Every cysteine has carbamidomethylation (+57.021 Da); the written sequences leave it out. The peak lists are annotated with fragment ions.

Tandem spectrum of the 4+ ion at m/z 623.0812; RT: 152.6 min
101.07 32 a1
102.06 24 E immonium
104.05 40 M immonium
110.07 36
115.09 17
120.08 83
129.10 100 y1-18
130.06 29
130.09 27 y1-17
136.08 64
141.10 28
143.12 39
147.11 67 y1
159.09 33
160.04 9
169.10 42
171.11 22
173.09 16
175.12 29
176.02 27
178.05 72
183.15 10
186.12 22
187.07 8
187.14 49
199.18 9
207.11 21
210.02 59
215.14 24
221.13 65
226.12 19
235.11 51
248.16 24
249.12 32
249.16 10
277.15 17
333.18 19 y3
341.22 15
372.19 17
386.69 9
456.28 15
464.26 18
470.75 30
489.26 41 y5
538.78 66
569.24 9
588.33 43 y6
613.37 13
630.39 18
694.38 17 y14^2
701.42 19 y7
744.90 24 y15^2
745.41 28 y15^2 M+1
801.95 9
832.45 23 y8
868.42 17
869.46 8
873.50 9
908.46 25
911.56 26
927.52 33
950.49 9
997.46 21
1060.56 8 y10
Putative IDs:
* QM[Oxidation]KNEVAALTAAGKEVMIVGVGEK (prob. 90%)
Mods: oxidation on M2; Molecular formula: C106H185N29O35S2; Monoisotopic mass: 2488.3029 Da; Share of listed intensity explained: 28%; Bonds covered: 9 of 23; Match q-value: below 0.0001; Source protein: ATP synthase F(1) complex subunit gamma, mitochondrial (Atp5f1c, Q91VR2); Neutral mass: 2488.296 Da; Residues whose order the peaks leave open: Q1-L9, A11-K14, E15-V16, G20-V21, G22-E23

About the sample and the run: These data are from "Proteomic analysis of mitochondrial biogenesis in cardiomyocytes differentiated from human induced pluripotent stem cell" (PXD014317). The study covers Homo sapiens and Mus musculus. Conditions of this sample: material: heart; time: adult (90 days); extract: mitochondria-enriched protein extract. Proteins were subjected to digestion with trypsin. MS used: Q Exactive.